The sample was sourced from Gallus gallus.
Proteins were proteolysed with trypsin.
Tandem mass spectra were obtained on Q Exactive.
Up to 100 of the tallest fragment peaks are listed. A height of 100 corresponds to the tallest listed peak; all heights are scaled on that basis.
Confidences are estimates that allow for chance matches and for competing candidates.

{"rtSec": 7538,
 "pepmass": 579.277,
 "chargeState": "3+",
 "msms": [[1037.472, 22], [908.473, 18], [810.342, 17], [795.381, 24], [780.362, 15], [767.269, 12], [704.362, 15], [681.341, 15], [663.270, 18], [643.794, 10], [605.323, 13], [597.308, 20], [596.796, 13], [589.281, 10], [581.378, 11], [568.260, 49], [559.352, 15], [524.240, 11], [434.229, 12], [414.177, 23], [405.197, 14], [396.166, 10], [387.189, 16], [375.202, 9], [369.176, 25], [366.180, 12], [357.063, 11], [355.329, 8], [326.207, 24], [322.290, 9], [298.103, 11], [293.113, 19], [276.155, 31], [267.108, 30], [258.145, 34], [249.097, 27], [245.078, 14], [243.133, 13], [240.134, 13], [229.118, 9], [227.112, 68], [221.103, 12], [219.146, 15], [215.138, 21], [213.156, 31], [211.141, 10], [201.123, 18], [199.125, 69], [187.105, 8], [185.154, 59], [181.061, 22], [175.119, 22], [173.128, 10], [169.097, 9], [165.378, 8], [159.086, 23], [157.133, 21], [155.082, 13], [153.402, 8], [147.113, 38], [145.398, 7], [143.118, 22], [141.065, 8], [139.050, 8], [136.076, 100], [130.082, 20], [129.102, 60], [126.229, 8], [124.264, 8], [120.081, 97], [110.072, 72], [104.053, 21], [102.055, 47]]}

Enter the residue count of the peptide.
14 amino acid residues.

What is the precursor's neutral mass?
From (m/z − 1.00728) × 3 we get 1734.809 Da.

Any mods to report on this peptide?
No reportable modification.

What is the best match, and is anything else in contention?
EDAVEHFLNLYEEK
Estimated confidence: 99%
Also possible: none close

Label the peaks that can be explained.
102.055 is a1, 110.072 is imm(H), 120.081 is imm(F), 129.102 is y1-H2O, 136.076 is imm(Y), 147.113 is y1, 245.078 is b2, 258.145 is y2-H2O, 276.155 is y2, 298.103 is b3-H2O, 375.202 is FLN internal, 387.189 is y3-H2O, 396.166 is EHF-H2O internal, 405.197 is y3, 414.177 is EHF internal, 568.260 is y4, 596.796 is y9++, 663.270 is b6-H2O, 681.341 is y5, 795.381 is y6, 810.342 is b7-H2O, 908.473 is y7, 1037.472 is b9-H2O

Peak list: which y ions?
y1, y2, y3, y4, y5, y6, y7 and y9.